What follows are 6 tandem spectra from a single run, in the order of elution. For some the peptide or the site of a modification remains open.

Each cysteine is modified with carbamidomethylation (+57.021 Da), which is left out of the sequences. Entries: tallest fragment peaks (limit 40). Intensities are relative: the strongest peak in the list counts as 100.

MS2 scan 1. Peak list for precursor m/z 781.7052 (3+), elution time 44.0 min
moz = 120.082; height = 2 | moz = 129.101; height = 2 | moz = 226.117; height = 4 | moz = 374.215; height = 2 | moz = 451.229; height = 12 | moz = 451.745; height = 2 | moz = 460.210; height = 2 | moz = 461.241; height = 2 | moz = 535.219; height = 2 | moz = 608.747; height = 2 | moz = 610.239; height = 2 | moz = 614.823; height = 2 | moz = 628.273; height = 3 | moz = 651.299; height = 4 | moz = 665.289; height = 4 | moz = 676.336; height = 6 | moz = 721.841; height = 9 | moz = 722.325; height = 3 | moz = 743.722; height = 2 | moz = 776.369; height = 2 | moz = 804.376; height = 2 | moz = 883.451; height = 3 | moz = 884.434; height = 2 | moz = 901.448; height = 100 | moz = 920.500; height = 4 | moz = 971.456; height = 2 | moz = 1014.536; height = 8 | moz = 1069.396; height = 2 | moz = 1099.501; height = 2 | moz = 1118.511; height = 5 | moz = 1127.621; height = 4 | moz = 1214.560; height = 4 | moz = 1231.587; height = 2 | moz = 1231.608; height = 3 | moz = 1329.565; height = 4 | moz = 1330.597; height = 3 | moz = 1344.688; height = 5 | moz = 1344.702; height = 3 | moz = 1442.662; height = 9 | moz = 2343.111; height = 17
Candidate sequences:
* LSKS[+79.9663]DDSGAQFLIPQSQSGAAR, 30%
* LSKSDDS[+79.9663]GAQFLIPQSQSGAAR, 30%
* LS[+79.9663]KSDDSGAQFLIPQSQSGAAR, 25%
Precursor neutral mass: 2342.094 Da
Labelled peaks, taking the likeliest candidate:
moz = 120.082; height = 2; id = F immonium | moz = 129.101; height = 2; id = ? | moz = 226.117; height = 4; id = int(PQ) | moz = 374.215; height = 2; id = y4 | moz = 451.229; height = 12; id = y9(2+) | moz = 451.745; height = 2; id = ? | moz = 460.210; height = 2; id = ? | moz = 461.241; height = 2; id = y5 | moz = 535.219; height = 2; id = b10(2+) | moz = 608.747; height = 2; id = b11(2+) | moz = 610.239; height = 2; id = ? | moz = 614.823; height = 2; id = ? | moz = 628.273; height = 3; id = ? | moz = 651.299; height = 4; id = ? | moz = 665.289; height = 4; id = b12(2+) | moz = 676.336; height = 6; id = y7 | moz = 721.841; height = 9; id = b13(2+) | moz = 722.325; height = 3; id = ? | moz = 743.722; height = 2; id = ? | moz = 776.369; height = 2; id = ? | moz = 804.376; height = 2; id = ? | moz = 883.451; height = 3; id = y9-H2O | moz = 884.434; height = 2; id = y9-NH3 | moz = 901.448; height = 100; id = y9 | moz = 920.500; height = 4; id = ? | moz = 971.456; height = 2; id = b10-H3PO4 | moz = 1014.536; height = 8; id = y10 | moz = 1069.396; height = 2; id = ? | moz = 1099.501; height = 2; id = ? | moz = 1118.511; height = 5; id = b11-H3PO4 | moz = 1127.621; height = 4; id = y11 | moz = 1214.560; height = 4; id = ? | moz = 1231.587; height = 2; id = b12-H3PO4 | moz = 1231.608; height = 3; id = ? | moz = 1329.565; height = 4; id = b12 | moz = 1330.597; height = 3; id = ? | moz = 1344.688; height = 5; id = b13-H3PO4 | moz = 1344.702; height = 3; id = ? | moz = 1442.662; height = 9; id = b13 | moz = 2343.111; height = 17; id = precursor

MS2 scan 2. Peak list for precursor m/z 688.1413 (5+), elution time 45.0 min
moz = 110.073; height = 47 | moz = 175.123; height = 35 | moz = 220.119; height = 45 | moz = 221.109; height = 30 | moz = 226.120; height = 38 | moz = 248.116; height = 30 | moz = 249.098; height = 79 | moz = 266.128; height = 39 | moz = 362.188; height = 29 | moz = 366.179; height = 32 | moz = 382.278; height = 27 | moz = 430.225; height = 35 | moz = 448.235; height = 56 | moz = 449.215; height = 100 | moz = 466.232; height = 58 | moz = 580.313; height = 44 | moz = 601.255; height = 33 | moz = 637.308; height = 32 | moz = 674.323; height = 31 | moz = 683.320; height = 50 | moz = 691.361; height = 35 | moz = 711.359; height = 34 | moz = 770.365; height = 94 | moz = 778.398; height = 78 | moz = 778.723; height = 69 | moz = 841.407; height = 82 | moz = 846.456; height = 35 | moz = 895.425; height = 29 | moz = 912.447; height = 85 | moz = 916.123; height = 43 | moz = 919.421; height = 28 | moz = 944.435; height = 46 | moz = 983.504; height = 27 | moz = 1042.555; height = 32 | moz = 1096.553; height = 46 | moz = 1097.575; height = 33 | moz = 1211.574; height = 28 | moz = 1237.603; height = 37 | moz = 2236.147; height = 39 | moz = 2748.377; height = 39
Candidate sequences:
* QHLSPQGGGGGQPPVPRS[+79.9663]PTPLDLAAASAYHHR, 60%
* QHLSPQGGGGGQPPVPRSPT[+79.9663]PLDLAAASAYHHR, 30%
Precursor neutral mass: 3435.670 Da
Labelled peaks, taking the likeliest candidate:
moz = 110.073; height = 47; id = H immonium | moz = 175.123; height = 35; id = ? | moz = 220.119; height = 45; id = ? | moz = 221.109; height = 30; id = ? | moz = 226.120; height = 38; id = int(PQ) | moz = 248.116; height = 30; id = b2-H2O | moz = 249.098; height = 79; id = b2-NH3 | moz = 266.128; height = 39; id = b2 | moz = 362.188; height = 29; id = b3-NH3 | moz = 366.179; height = 32; id = b7-NH3(2+) | moz = 382.278; height = 27; id = ? | moz = 430.225; height = 35; id = ? | moz = 448.235; height = 56; id = b4-H2O | moz = 449.215; height = 100; id = b4-NH3 | moz = 466.232; height = 58; id = b4 | moz = 580.313; height = 44; id = ? | moz = 601.255; height = 33; id = ? | moz = 637.308; height = 32; id = ? | moz = 674.323; height = 31; id = b6-NH3 | moz = 683.320; height = 50; id = ? | moz = 691.361; height = 35; id = b6 | moz = 711.359; height = 34; id = y13(2+) | moz = 770.365; height = 94; id = y6 | moz = 778.398; height = 78; id = y21(3+) | moz = 778.723; height = 69; id = ? | moz = 841.407; height = 82; id = y7 | moz = 846.456; height = 35; id = ? | moz = 895.425; height = 29; id = y8-NH3 | moz = 912.447; height = 85; id = y8 | moz = 916.123; height = 43; id = y27(3+) | moz = 919.421; height = 28; id = b10 | moz = 944.435; height = 46; id = ? | moz = 983.504; height = 27; id = ? | moz = 1042.555; height = 32; id = ? | moz = 1096.553; height = 46; id = y10 | moz = 1097.575; height = 33; id = ? | moz = 1211.574; height = 28; id = y11 | moz = 1237.603; height = 37; id = ? | moz = 2236.147; height = 39; id = y20 | moz = 2748.377; height = 39; id = ?

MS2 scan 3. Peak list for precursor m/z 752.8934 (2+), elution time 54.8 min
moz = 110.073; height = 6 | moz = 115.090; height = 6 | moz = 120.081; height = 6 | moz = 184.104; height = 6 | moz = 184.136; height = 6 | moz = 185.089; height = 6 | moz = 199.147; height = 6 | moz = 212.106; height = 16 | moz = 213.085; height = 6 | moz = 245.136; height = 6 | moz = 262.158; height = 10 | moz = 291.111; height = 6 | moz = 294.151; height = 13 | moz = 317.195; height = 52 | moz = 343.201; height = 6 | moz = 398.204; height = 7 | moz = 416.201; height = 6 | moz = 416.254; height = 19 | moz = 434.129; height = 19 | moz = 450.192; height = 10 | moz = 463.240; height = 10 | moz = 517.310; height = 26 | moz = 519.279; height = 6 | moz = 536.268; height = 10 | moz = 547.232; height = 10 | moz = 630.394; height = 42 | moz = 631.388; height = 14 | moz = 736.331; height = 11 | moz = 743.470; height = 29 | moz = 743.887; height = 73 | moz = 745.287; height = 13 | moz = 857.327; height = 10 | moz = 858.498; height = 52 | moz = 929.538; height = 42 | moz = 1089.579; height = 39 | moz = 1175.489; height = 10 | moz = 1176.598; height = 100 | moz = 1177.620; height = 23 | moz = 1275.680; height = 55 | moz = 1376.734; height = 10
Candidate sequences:
* QTVSCADILTVAAR, 99%
Theoretical neutral mass: 1503.7715 Da
Bond coverage: 11 of 13
Precursor neutral mass: 1503.772 Da
Order taken from the database: A12-R14
Labelled peaks:
moz = 110.073; height = 6; id = ? | moz = 115.090; height = 6; id = ? | moz = 120.081; height = 6; id = ? | moz = 184.104; height = 6; id = ? | moz = 184.136; height = 6; id = ? | moz = 185.089; height = 6; id = ? | moz = 199.147; height = 6; id = ? | moz = 212.106; height = 16; id = b2-H2O | moz = 213.085; height = 6; id = b2-NH3 | moz = 245.136; height = 6; id = ? | moz = 262.158; height = 10; id = ? | moz = 291.111; height = 6; id = ? | moz = 294.151; height = 13; id = ? | moz = 317.195; height = 52; id = y3 | moz = 343.201; height = 6; id = int(TVAA) | moz = 398.204; height = 7; id = b4-H2O | moz = 416.201; height = 6; id = ? | moz = 416.254; height = 19; id = y4 | moz = 434.129; height = 19; id = ? | moz = 450.192; height = 10; id = ? | moz = 463.240; height = 10; id = ? | moz = 517.310; height = 26; id = y5 | moz = 519.279; height = 6; id = ? | moz = 536.268; height = 10; id = ? | moz = 547.232; height = 10; id = ? | moz = 630.394; height = 42; id = y6 | moz = 631.388; height = 14; id = ? | moz = 736.331; height = 11; id = ? | moz = 743.470; height = 29; id = y7 | moz = 743.887; height = 73; id = precursor-H2O(2+) | moz = 745.287; height = 13; id = b7-NH3 | moz = 857.327; height = 10; id = ? | moz = 858.498; height = 52; id = y8 | moz = 929.538; height = 42; id = y9 | moz = 1089.579; height = 39; id = y10 | moz = 1175.489; height = 10; id = ? | moz = 1176.598; height = 100; id = y11 | moz = 1177.620; height = 23; id = ? | moz = 1275.680; height = 55; id = y12 | moz = 1376.734; height = 10; id = y13

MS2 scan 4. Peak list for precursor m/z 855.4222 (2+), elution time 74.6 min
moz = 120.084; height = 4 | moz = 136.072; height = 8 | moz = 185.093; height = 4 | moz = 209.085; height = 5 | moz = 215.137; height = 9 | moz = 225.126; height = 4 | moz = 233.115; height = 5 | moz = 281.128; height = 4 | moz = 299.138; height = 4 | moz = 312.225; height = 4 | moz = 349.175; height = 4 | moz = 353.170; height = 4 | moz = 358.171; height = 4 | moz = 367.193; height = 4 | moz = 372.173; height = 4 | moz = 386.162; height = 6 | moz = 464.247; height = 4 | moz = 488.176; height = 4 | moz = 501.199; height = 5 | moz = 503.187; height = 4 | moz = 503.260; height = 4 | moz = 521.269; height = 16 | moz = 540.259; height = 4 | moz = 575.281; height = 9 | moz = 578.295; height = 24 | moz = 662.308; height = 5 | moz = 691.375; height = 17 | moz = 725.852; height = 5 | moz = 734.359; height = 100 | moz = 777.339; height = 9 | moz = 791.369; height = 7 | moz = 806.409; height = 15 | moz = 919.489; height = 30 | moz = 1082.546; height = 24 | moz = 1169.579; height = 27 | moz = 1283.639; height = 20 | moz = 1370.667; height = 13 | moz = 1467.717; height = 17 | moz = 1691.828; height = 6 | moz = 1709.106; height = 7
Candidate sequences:
* ELPSNSYLDLGGPYGK, 99%
Theoretical neutral mass: 1708.8308 Da
Bond coverage: 12 of 15
Precursor neutral mass: 1708.830 Da
Order taken from the database: E1-L2, Y14-K16
Labelled peaks:
moz = 120.084; height = 4; id = ? | moz = 136.072; height = 8; id = ? | moz = 185.093; height = 4; id = int(PS) | moz = 209.085; height = 5; id = ? | moz = 215.137; height = 9; id = a2 | moz = 225.126; height = 4; id = b2-H2O | moz = 233.115; height = 5; id = ? | moz = 281.128; height = 4; id = ? | moz = 299.138; height = 4; id = int(PSN) | moz = 312.225; height = 4; id = ? | moz = 349.175; height = 4; id = ? | moz = 353.170; height = 4; id = ? | moz = 358.171; height = 4; id = ? | moz = 367.193; height = 4; id = y3 | moz = 372.173; height = 4; id = ? | moz = 386.162; height = 6; id = ? | moz = 464.247; height = 4; id = y4 | moz = 488.176; height = 4; id = ? | moz = 501.199; height = 5; id = ? | moz = 503.187; height = 4; id = ? | moz = 503.260; height = 4; id = ? | moz = 521.269; height = 16; id = y5 | moz = 540.259; height = 4; id = ? | moz = 575.281; height = 9; id = ? | moz = 578.295; height = 24; id = y6 | moz = 662.308; height = 5; id = ? | moz = 691.375; height = 17; id = y7 | moz = 725.852; height = 5; id = y14-NH3(2+) | moz = 734.359; height = 100; id = y14(2+) | moz = 777.339; height = 9; id = ? | moz = 791.369; height = 7; id = b7 | moz = 806.409; height = 15; id = y8 | moz = 919.489; height = 30; id = y9 | moz = 1082.546; height = 24; id = y10 | moz = 1169.579; height = 27; id = y11 | moz = 1283.639; height = 20; id = y12 | moz = 1370.667; height = 13; id = y13 | moz = 1467.717; height = 17; id = y14 | moz = 1691.828; height = 6; id = ? | moz = 1709.106; height = 7; id = ?

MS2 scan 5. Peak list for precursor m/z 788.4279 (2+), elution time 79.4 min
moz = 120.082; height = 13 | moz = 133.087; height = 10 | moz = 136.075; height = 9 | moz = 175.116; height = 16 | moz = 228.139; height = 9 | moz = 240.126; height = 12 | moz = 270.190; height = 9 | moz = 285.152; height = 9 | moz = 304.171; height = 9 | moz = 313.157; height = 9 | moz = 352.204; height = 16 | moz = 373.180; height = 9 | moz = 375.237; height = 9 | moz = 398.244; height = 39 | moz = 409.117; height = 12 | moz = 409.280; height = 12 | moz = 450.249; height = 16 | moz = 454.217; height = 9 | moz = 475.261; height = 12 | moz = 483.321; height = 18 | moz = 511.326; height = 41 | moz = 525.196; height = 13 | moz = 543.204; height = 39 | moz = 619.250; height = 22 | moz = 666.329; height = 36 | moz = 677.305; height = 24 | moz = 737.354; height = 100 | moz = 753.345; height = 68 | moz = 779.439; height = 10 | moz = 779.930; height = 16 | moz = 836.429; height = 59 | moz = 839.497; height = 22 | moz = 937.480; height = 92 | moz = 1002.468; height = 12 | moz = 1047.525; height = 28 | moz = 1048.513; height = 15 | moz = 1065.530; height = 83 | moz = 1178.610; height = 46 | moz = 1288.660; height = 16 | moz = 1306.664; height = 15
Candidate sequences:
* LGVQLQTVATDFQR, 99%
Theoretical neutral mass: 1574.8417 Da
Bond coverage: 9 of 13
Precursor neutral mass: 1574.841 Da
Order taken from the database: L1-V3, T10-D11, F12-Q13
Labelled peaks:
moz = 120.082; height = 13; id = F immonium | moz = 133.087; height = 10; id = ? | moz = 136.075; height = 9; id = ? | moz = 175.116; height = 16; id = y1 | moz = 228.139; height = 9; id = ? | moz = 240.126; height = 12; id = ? | moz = 270.190; height = 9; id = ? | moz = 285.152; height = 9; id = ? | moz = 304.171; height = 9; id = ? | moz = 313.157; height = 9; id = ? | moz = 352.204; height = 16; id = ? | moz = 373.180; height = 9; id = ? | moz = 375.237; height = 9; id = ? | moz = 398.244; height = 39; id = b4 | moz = 409.117; height = 12; id = ? | moz = 409.280; height = 12; id = ? | moz = 450.249; height = 16; id = y3 | moz = 454.217; height = 9; id = ? | moz = 475.261; height = 12; id = ? | moz = 483.321; height = 18; id = ? | moz = 511.326; height = 41; id = b5 | moz = 525.196; height = 13; id = ? | moz = 543.204; height = 39; id = ? | moz = 619.250; height = 22; id = ? | moz = 666.329; height = 36; id = y5 | moz = 677.305; height = 24; id = ? | moz = 737.354; height = 100; id = y6 | moz = 753.345; height = 68; id = ? | moz = 779.439; height = 10; id = ? | moz = 779.930; height = 16; id = precursor-NH3(2+) | moz = 836.429; height = 59; id = y7 | moz = 839.497; height = 22; id = b8 | moz = 937.480; height = 92; id = y8 | moz = 1002.468; height = 12; id = ? | moz = 1047.525; height = 28; id = y9-H2O | moz = 1048.513; height = 15; id = y9-NH3 | moz = 1065.530; height = 83; id = y9 | moz = 1178.610; height = 46; id = y10 | moz = 1288.660; height = 16; id = y11-H2O | moz = 1306.664; height = 15; id = y11

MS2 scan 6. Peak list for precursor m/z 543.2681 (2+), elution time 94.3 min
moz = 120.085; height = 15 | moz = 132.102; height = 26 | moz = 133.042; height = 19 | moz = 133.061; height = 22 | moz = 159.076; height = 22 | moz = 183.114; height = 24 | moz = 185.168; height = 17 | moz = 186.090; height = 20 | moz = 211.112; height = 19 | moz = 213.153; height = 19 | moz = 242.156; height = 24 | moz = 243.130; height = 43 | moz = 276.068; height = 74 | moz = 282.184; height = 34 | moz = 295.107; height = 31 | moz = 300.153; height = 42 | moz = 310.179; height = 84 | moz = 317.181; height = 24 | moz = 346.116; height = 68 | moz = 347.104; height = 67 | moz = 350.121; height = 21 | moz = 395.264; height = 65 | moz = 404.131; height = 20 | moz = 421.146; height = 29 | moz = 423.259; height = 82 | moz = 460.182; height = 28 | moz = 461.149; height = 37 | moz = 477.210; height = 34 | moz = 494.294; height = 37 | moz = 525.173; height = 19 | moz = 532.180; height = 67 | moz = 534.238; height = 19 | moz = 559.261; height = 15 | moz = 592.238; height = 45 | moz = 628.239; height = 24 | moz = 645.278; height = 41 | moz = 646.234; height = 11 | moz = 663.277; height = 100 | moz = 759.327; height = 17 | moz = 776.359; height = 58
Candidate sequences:
* [-17.0265]-QVVIADCGQL, 99%
Theoretical neutral mass: 1084.5223 Da
Bond coverage: 7 of 9
Precursor neutral mass: 1084.522 Da
Order taken from the database: Q1-V2, G8-Q9
Labelled peaks:
moz = 120.085; height = 15; id = ? | moz = 132.102; height = 26; id = y1 | moz = 133.042; height = 19; id = C(cam) immonium | moz = 133.061; height = 22; id = ? | moz = 159.076; height = 22; id = ? | moz = 183.114; height = 24; id = a2 | moz = 185.168; height = 17; id = ? | moz = 186.090; height = 20; id = ? | moz = 211.112; height = 19; id = b2 | moz = 213.153; height = 19; id = ? | moz = 242.156; height = 24; id = ? | moz = 243.130; height = 43; id = y2-NH3 | moz = 276.068; height = 74; id = ? | moz = 282.184; height = 34; id = a3 | moz = 295.107; height = 31; id = ? | moz = 300.153; height = 42; id = y3-NH3 | moz = 310.179; height = 84; id = b3 | moz = 317.181; height = 24; id = y3 | moz = 346.116; height = 68; id = int(CGQ) | moz = 347.104; height = 67; id = int(ADC) | moz = 350.121; height = 21; id = ? | moz = 395.264; height = 65; id = a4 | moz = 404.131; height = 20; id = ? | moz = 421.146; height = 29; id = ? | moz = 423.259; height = 82; id = b4 | moz = 460.182; height = 28; id = y4-NH3 | moz = 461.149; height = 37; id = ? | moz = 477.210; height = 34; id = y4 | moz = 494.294; height = 37; id = b5 | moz = 525.173; height = 19; id = ? | moz = 532.180; height = 67; id = ? | moz = 534.238; height = 19; id = ? | moz = 559.261; height = 15; id = ? | moz = 592.238; height = 45; id = y5 | moz = 628.239; height = 24; id = ? | moz = 645.278; height = 41; id = y6-H2O | moz = 646.234; height = 11; id = ? | moz = 663.277; height = 100; id = y6 | moz = 759.327; height = 17; id = y7-NH3 | moz = 776.359; height = 58; id = y7

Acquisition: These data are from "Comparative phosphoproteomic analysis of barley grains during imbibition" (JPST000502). Sample details: organism: Hordeum vulgare; strain: Golden Promise; material: embryo; extract: phosphopeptide enrichment (HAMMOC, titania). The enzyme used for digestion was trypsin. Spectra were acquired on TripleTOF 5600.